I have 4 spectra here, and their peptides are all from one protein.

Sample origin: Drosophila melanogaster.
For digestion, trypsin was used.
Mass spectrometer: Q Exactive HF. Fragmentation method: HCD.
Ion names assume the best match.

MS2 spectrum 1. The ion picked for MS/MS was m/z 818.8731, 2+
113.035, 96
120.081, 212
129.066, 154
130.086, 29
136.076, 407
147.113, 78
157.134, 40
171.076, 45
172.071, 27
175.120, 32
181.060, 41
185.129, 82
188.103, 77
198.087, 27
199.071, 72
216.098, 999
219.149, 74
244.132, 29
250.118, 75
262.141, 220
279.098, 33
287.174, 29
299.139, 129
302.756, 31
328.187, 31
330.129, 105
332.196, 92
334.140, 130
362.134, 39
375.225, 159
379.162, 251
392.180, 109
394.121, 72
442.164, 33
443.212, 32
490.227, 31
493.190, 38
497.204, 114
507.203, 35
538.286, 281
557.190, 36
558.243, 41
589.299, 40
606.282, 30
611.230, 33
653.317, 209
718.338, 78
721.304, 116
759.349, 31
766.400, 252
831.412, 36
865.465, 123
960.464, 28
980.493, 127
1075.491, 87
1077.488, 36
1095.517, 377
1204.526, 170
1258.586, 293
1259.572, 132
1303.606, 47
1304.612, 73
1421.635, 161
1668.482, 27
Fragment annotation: 130.086 y1-NH3+, 136.076 Imm-Y, 147.113 y1+, 188.103 a2+, 198.087 b2-H2O+, 199.071 b2-NH3+, 216.098 b2+, 244.132 y2-H2O+, 262.141 y2+, 279.098 int YD, 328.187 int DVI, 330.129 int DDV, 362.134 b3-NH3+, 375.225 y3+, 379.162 b3+, 392.180 int IDY, 442.164 int YYD, 443.212 int DDVI, 493.190 int YDDV, 538.286 y4+, 557.190 int YYDD, 653.317 y5+, 759.349 y12-H2O++, 766.400 y6+, 865.465 y7+, 980.493 y8+, 1095.517 y9+, 1258.586 y10+, 1421.635 y11+
ID: TNYYDDVIDYIDK
ID confidence: 99%
Apparently also in the isolation window: LAFVEDELEVAEDR (2+, m/z 817.90): 175.120 y1+, 185.129 b2+, 332.196 b3+, 490.227 y4+, 718.338 y6+, 960.464 y8+, 1075.491 y9+, 1303.606 y11+

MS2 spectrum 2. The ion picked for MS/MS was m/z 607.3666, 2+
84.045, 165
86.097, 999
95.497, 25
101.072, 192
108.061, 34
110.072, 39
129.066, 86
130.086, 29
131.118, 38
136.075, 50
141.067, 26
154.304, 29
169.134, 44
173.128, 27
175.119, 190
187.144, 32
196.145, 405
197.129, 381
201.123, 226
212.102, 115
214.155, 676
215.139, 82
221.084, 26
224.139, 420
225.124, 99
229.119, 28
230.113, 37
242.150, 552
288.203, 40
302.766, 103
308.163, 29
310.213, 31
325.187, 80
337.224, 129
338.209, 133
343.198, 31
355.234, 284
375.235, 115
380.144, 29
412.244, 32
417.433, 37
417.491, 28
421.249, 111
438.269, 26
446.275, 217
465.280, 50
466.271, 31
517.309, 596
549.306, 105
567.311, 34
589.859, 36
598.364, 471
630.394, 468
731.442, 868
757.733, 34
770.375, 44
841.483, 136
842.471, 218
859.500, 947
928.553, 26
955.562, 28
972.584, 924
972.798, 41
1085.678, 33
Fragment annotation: 84.045 Imm-Q-NH3, 86.097 Imm-L/I, 101.072 a1+, 173.128 int SI-CO, 175.119 y1+, 187.144 int TL-CO, 197.129 int TL-H2O, 201.123 int SI, 212.102 int QT-H2O, 214.155 a2+, 215.139 int TL, 224.139 b2-H2O+, 225.124 b2-NH3+, 230.113 int QT, 242.150 b2+, 288.203 y2+, 325.187 int IQT-H2O, 337.224 b3-H2O+, 338.209 b3-NH3+, 343.198 int IQT, 355.234 b3+, 375.235 y3+, 421.249 y8-H2O++, 446.275 y4+, 465.280 b4-H2O+, 466.271 b4-NH3+, 517.309 y5+, 567.311 b5-NH3+, 598.364 precursor-H2O++, 630.394 y6+, 731.442 y7+, 841.483 y8-H2O+, 842.471 y8-NH3+, 859.500 y8+, 955.562 y9-NH3+, 972.584 y9+, 1085.678 y10+
ID: QLIQTLAASIR
ID confidence: 99%

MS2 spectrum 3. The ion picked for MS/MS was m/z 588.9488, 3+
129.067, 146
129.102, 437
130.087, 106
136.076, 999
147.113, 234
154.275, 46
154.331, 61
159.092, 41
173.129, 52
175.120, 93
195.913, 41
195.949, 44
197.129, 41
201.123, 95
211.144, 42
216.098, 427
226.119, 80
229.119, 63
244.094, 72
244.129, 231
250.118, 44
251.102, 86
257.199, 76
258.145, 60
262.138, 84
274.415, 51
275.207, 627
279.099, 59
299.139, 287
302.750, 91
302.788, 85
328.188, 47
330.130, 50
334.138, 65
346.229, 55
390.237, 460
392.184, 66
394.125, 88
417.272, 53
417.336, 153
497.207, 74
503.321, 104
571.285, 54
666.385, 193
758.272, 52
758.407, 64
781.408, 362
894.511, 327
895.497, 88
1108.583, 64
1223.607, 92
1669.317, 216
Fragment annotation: 129.102 y1-H2O+, 130.087 y1-NH3+, 136.076 Imm-Y, 147.113 y1+, 201.123 int ID-CO, 216.098 b2+, 229.119 int ID, 244.129 int DK, 251.102 int YD-CO, 257.199 y2-H2O+, 275.207 y2+, 279.099 int YD, 328.188 int DVI, 330.130 int DDV, 390.237 y3+, 392.184 int IDY, 394.125 int YDD, 503.321 y4+, 666.385 y5+, 781.408 y6+, 1108.583 y9+, 1223.607 y10+
ID: TNYYDDVIDYIDKK
ID confidence: 99%

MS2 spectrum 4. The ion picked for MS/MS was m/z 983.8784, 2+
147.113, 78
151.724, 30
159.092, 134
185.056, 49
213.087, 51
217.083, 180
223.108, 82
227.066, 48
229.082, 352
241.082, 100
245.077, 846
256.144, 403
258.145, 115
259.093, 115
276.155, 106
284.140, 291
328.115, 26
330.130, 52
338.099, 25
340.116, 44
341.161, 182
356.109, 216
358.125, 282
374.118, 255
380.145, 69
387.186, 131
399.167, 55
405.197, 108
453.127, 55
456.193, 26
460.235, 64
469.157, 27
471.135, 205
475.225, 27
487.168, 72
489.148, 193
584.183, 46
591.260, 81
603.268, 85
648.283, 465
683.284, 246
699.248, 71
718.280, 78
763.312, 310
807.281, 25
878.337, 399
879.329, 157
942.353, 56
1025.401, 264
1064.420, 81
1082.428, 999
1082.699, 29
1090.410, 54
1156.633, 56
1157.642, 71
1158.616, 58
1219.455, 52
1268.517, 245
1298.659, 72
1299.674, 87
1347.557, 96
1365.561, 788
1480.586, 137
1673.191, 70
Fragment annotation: 147.113 y1+, 159.092 Imm-W, 213.087 int DP, 217.083 int DE-CO, 227.066 int DE-H2O, 229.082 b2+, 241.082 int EE-H2O, 245.077 int DE, 256.144 int PW-CO, 258.145 y2-H2O+, 259.093 int EE, 276.155 y2+, 284.140 int PW, 330.130 a3+, 340.116 b3-H2O+, 341.161 int PWG, 356.109 int DEE-H2O, 358.125 b3+, 374.118 int DEE, 387.186 y3-H2O+, 399.167 int DPW, 405.197 y3+, 469.157 b4-H2O+, 487.168 b4+, 489.148 int DEED, 584.183 b5-H2O+, 591.260 y5+, 648.283 y6+, 683.284 y12++, 699.248 b6+, 718.280 int PWGFDD, 763.312 y7+, 878.337 y8+, 942.353 b8+, 1025.401 y9+, 1064.420 y10-H2O+, 1082.428 y10+, 1268.517 y11+, 1347.557 y12-H2O+, 1365.561 y12+, 1480.586 y13+
ID: [+42.0106]-ADEEDPWGFDDGGEEEK
ID confidence: 99%

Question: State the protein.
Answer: Flightin (fln, P35554).

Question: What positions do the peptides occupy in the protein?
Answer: ADEEDPWGFDDGGEEEK (2-18), TNYYDDVIDYIDK (101-113), TNYYDDVIDYIDKK (101-114), QLIQTLAASIR (154-164).

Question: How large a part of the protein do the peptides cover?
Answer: Coverage: 42 of 182 residues, 23%.